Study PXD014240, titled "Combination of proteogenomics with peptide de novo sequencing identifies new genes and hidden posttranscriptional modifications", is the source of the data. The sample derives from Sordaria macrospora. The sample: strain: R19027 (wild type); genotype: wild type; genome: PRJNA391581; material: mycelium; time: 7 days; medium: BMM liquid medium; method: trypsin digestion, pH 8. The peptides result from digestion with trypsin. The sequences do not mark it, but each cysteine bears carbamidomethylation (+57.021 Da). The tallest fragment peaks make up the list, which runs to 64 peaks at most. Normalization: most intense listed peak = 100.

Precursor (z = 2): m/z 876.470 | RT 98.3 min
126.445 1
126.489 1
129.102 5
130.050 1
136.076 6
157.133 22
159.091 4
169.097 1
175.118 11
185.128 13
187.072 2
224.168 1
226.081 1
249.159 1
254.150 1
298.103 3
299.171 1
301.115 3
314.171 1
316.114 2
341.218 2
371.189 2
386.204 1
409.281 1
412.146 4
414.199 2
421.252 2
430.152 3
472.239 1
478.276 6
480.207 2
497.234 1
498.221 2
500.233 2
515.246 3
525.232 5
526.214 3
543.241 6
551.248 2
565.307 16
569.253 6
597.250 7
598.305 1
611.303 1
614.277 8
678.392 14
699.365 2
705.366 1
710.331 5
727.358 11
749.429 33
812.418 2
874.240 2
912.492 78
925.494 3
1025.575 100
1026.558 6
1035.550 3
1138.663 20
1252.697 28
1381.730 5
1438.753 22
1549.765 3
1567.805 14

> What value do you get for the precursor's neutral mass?
1750.925 Da; that is (m/z − 1.00728) times 2.

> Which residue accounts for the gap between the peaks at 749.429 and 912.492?
A difference of 163.063 is observed; it matches tyrosine (Y), residue mass 163.063.

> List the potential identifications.
AIQ(deam)GENIIYALSGFVR 99%

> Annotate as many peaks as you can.
immonium Y 136.076; a2 157.133; y1 175.118; b2 185.128; Q(deam)G internal 187.072; Q(deam)GE-H2O internal 298.103; GEN internal 301.115; b3 314.171; Q(deam)GE internal 316.114; NII internal 341.218; b4 371.189; GENI internal 414.199; y3 421.252; Q(deam)GEN internal 430.152; a5 472.239; y4 478.276; b5 500.233; y5 565.307; b6-NH3 597.250; b6 614.277; y6 678.392; a7 699.365; b7-NH3 710.331; b7 727.358; y7 749.429; y8 912.492; y9 1025.575; y10 1138.663; y11 1252.697; y12 1381.730; y13 1438.753; y14 1567.805

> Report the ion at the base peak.
m/z 1025.575 represents y9, namely the last 9 residues (IYALSGFVR), charge 1+.

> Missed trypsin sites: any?
No, none.